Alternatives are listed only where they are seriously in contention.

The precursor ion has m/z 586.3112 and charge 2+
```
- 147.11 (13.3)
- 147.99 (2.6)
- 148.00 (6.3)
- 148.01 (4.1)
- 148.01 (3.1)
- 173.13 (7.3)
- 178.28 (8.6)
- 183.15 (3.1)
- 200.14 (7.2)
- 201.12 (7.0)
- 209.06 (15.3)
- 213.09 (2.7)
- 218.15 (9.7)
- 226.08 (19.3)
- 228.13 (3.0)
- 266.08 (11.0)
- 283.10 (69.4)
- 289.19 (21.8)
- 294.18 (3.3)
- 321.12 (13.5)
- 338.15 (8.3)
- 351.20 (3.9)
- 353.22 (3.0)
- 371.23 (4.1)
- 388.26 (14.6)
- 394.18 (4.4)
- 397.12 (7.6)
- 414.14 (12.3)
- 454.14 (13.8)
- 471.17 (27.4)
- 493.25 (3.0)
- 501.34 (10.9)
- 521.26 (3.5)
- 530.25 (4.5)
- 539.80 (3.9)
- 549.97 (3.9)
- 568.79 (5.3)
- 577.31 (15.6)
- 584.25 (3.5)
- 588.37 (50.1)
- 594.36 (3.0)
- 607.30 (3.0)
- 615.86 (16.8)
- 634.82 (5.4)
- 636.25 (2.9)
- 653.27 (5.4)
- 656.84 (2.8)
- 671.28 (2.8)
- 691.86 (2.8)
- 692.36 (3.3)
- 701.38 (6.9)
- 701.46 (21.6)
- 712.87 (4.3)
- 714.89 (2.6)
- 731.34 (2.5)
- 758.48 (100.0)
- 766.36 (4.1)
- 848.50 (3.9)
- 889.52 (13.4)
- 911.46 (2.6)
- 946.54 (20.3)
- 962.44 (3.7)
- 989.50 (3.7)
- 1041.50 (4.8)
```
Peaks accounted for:
- 758.48: y8
- 283.10: b3
- 588.37: y6
- 471.17: b5
- 289.19: y3
- 701.46: y7
- 946.54: y10
- 226.08: b2
- 577.31: prec-18^2
- 209.06: b2-17
- 388.26: y4
- 454.14: b5-17
- 889.52: y9
- 147.11: y1
- 414.14: b4
- 266.08: b3-17
- 501.34: y5
- 218.15: y2
- 397.12: b4-17
- 200.14: y2-18
- 201.12: y2-17
- 653.27: b7-18
- 766.36: b8-18
- 371.23: y4-17
- 584.25: b6
- 671.28: b7
Interpretation: [Gln->pyro-Glu]-QNGMGLSIVAAK
Assignment confidence: confident
Molecular formula: C50H86N14O16S
Mass error: +1.0 ppm
Matched intensity: 74%
Cleavages seen: 10 of 11
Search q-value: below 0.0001
Neutral mass: 1170.608 Da

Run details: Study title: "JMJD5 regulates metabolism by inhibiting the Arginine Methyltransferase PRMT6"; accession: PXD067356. The study's record names Homo sapiens and Mus musculus. Protease for the digest: trypsin. These are HCD spectra acquired on Orbitrap Fusion Lumos.